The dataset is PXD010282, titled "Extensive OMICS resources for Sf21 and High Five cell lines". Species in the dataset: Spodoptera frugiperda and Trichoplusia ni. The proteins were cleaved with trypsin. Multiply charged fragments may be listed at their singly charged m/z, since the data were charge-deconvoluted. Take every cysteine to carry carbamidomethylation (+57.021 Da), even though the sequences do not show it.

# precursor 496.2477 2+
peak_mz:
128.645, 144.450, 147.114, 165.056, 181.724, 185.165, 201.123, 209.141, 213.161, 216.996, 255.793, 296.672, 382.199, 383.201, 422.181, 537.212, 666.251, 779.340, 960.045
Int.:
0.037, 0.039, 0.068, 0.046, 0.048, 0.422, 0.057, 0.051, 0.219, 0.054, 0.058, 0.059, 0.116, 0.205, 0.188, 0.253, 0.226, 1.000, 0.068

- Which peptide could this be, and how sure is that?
  1) IVLEN(+0.98)SCR, secure

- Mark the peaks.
  422.181 → y3 +SCR
537.212 → y4 +N(+0.98)
666.251 → y5 +E
779.340 → y6 +L
213.161 → b2 +IV
185.165 → a2

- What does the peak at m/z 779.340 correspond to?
  That peak, m/z 779.340, is y6: the last 6 residues (LENSCR), charge 1+.

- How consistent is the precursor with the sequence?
  +0.4 ppm, based on a calculated m/z of 496.2475.

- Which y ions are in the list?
  y3, y4, y5 and y6.